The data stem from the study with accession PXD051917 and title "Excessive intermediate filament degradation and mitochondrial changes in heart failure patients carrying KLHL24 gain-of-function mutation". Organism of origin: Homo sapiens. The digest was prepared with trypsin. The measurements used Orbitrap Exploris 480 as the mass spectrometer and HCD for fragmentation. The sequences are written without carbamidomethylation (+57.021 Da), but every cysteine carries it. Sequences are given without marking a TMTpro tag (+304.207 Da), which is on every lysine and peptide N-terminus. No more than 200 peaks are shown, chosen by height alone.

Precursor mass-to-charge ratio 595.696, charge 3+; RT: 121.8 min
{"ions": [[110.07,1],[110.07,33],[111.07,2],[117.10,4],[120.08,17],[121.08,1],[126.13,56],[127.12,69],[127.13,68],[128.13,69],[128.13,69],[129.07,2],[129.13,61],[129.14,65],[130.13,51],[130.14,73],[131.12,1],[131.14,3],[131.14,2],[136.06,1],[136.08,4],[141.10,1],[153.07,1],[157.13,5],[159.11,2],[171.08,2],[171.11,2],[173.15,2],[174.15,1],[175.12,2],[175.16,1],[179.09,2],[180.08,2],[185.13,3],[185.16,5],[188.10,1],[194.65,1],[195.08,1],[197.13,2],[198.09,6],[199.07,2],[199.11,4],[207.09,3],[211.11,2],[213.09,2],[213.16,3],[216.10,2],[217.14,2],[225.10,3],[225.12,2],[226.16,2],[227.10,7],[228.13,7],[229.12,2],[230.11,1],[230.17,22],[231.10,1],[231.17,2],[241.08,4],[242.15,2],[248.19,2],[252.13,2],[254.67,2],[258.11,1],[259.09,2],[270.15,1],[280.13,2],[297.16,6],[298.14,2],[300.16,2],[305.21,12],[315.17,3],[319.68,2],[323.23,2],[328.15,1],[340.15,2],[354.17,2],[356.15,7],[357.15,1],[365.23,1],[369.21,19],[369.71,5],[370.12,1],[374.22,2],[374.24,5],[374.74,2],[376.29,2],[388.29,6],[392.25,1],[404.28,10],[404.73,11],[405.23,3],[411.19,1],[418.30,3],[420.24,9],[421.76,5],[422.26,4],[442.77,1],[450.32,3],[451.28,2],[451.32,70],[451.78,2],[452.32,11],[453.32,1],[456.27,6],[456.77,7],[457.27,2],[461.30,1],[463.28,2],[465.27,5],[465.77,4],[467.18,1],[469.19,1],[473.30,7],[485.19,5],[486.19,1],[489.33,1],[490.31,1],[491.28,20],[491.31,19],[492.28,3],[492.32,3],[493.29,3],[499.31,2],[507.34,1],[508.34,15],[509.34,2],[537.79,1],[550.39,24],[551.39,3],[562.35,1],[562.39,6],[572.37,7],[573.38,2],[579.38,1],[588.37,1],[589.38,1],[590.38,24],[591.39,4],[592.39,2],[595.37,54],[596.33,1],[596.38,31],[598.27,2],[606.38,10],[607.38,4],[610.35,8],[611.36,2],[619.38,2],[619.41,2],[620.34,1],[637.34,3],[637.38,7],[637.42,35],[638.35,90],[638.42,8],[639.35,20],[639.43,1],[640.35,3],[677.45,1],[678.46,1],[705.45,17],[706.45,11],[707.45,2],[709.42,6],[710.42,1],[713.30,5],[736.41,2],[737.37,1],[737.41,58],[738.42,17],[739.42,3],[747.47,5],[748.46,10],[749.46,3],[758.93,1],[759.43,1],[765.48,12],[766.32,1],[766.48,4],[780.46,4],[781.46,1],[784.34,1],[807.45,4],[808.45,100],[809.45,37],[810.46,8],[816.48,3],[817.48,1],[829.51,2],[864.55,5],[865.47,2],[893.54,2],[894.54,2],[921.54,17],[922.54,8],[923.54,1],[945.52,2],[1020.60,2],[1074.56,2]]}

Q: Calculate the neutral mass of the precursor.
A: Evaluating 3 × (m/z − 1.00728) gives 1784.066 Da.

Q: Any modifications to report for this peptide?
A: No modification to report.

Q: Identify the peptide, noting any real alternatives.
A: DAFVAIVQSVK (0.99)

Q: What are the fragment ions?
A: 451.32 y1 | 226.16 y1^2 | 550.39 y2 | 637.42 y3 | 765.48 y4 | 864.55 y5 | 420.24 b1 | 491.28 b2 | 638.35 b3 | 737.41 b4 | 808.45 b5 | 921.54 b6 | 1020.60 b7 | 619.41 y3-18 | 747.47 y4-18 | 748.46 y4-17 | 374.24 y4-18^2 | 620.34 b3-18 | 392.25 a1 | 463.28 a2 | 610.35 a3 | 709.42 a4 | 780.46 a5 | 893.54 a6 | 157.13 internal AI-28 | 171.11 internal VA | 185.13 internal AI | 185.16 internal IV-28 | 188.10 internal QS-28 | 198.09 internal QS-18 | 213.16 internal IV | 216.10 internal QS | 228.13 internal VQ | 297.16 internal VQS-18 | 315.17 internal VQS | 120.08 imm F | 305.21 intact tag | 126.13 reporter | 127.12 reporter | 127.13 reporter | 128.13 reporter | 128.13 reporter | 129.13 reporter | 129.14 reporter | 130.13 reporter | 130.14 reporter | 131.14 reporter | 131.14 reporter | 121.08 imm F isotope | 374.74 y4-18^2 isotope | 452.32 y1 isotope | 453.32 y1 2nd isotope | 492.28 b2 isotope | 551.39 y2 isotope | 611.36 a3 isotope | 638.42 y3 isotope | 639.35 b3 isotope | 639.43 y3 2nd isotope | 640.35 b3 2nd isotope | 710.42 a4 isotope | 738.42 b4 isotope | 739.42 b4 2nd isotope | 749.46 y4-17 isotope | 766.48 y4 isotope | 781.46 a5 isotope | 809.45 b5 isotope | 810.46 b5 2nd isotope | 894.54 a6 isotope | 922.54 b6 isotope | 923.54 b6 2nd isotope
Apparently also in the isolation window: VSVPEEELDAMLQEGK/4 at m/z 596.32, with 491.31 b2 | 508.34 y2 | 590.38 b3 | 637.38 y3 | 816.48 b5 | 945.52 b6 | 1074.56 b7